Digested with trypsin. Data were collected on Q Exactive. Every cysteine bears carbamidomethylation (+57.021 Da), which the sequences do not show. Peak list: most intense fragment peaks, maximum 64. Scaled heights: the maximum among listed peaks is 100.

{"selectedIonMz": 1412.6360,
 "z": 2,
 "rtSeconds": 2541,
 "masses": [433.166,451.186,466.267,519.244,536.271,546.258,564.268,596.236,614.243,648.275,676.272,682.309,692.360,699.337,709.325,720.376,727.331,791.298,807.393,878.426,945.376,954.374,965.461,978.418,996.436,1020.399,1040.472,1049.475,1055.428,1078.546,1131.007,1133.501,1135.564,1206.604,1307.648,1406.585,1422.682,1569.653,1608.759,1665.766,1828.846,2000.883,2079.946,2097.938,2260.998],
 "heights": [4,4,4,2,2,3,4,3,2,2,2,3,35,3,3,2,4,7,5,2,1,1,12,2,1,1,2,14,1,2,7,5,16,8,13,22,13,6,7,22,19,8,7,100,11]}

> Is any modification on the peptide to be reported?
Negative.

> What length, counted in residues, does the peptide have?
The peptide is 26 residues long.

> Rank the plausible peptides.
YLTGEYPGDYGWDTAGLSADPETFAK
Confidence: very strong

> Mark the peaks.
451.186 = TGEY internal, 466.267 = y4, 536.271 = a5, 546.258 = b5-H2O, 564.268 = b5, 676.272 = PGDYGW internal, 692.360 = y6, 699.337 = a6, 709.325 = b6-H2O, 727.331 = b6, 807.393 = y7, 878.426 = y8, 965.461 = y9, 978.418 = b9-H2O, 996.436 = b9, 1040.472 = y20-H2O++, 1049.475 = y20++, 1078.546 = y10, 1131.007 = y21++, 1135.564 = y11, 1206.604 = y12, 1307.648 = y13, 1422.682 = y14, 1608.759 = y15, 1665.766 = y16, 1828.846 = y17, 2000.883 = y19, 2079.946 = y20-H2O, 2097.938 = y20, 2260.998 = y21